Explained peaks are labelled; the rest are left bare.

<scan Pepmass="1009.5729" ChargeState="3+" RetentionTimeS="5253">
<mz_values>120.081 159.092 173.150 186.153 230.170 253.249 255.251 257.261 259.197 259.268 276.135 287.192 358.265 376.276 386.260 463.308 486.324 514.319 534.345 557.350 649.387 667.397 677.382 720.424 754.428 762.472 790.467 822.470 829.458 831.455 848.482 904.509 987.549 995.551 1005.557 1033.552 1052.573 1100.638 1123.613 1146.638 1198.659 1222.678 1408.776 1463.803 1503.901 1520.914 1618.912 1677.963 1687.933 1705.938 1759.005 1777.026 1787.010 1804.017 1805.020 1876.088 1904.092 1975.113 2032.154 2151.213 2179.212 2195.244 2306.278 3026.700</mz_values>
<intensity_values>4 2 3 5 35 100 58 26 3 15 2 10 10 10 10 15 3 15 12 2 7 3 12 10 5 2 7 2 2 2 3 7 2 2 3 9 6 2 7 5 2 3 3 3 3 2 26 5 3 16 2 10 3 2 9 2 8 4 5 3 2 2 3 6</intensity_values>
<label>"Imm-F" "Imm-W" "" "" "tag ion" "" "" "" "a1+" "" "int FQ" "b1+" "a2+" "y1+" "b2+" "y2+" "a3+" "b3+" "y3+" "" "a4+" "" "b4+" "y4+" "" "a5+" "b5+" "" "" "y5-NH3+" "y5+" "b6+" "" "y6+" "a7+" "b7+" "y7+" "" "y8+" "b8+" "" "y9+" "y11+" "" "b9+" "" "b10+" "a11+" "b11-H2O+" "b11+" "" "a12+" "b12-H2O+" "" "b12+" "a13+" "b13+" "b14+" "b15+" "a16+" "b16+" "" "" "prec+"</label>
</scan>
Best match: (tmt)-GVQYLNEIK(tmt)DSVVAGFQWASK(tmt) (firm)
Modified residues: a TMT 6/10/11-plex tag on the N-terminus, a TMT 6/10/11-plex tag on K9 and a TMT 6/10/11-plex tag on K21
Chemical formula: C131[13C]12H223N30[15N]3O38
Calculated mass: 3025.6845 Da
Backbone bonds with an ion: 20 of 20
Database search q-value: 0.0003
Precursor neutral mass: 3025.697 Da
Residues the ladder does not order: none

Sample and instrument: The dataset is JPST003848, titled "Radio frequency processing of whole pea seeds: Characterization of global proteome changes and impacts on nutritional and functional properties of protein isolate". organism=Lathyrus oleraceus subsp. oleraceus. Sample details: material: seed protein isolate. The protein sample was treated with trypsin for digestion. Measured on Q Exactive.